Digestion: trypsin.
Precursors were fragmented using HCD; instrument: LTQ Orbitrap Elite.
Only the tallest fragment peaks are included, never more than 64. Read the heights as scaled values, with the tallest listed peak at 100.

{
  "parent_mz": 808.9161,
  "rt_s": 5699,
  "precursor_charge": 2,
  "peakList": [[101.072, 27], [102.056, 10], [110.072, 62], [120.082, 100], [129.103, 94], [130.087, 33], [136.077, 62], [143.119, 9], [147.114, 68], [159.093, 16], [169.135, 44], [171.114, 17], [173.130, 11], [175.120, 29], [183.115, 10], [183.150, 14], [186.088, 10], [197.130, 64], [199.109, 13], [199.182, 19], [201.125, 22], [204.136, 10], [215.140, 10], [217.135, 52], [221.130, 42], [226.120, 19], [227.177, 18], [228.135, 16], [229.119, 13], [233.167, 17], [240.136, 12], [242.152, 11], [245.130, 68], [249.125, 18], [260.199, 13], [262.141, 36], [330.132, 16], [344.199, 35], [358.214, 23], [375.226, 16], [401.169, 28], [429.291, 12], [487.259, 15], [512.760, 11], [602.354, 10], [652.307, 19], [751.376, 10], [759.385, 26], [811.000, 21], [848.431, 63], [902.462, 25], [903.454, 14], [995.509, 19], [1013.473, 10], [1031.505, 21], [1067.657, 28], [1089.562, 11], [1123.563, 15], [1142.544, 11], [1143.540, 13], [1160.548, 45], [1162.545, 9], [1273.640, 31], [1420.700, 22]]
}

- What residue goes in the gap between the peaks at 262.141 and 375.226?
  The peaks are 113.085 apart, matching leucine or isoleucine (L/I) with residue mass 113.084.

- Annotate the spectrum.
  147.114 y1+, 262.141 y2+, 375.226 y3+, 602.354 y5+, 902.462 y8+, 1031.505 y9+, 1160.548 y10+, 1273.640 y11+, 1420.700 y12+, 759.385 y13++, 197.130 b2+, 344.199 b3+, 129.103 y1-H2O+, 130.087 y1-NH3+, 1142.544 y10-H2O+, 169.135 a2+, 358.214 int(PFI), 487.259 int(PFIE), 102.056 Imm-E, 120.082 Imm-F, 1143.540 y10-H2O+ iso1

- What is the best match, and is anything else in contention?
  VPFIEEGNENLIDK
Posterior probability: 0.99

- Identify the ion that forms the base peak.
  The ion observed at m/z 120.082 is Imm-F. It represents the immonium ion of phenylalanine.

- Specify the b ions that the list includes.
  b2 and b3.

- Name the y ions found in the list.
  y1, y2, y3, y5, y8, y9, y10, y11, y12 and y13.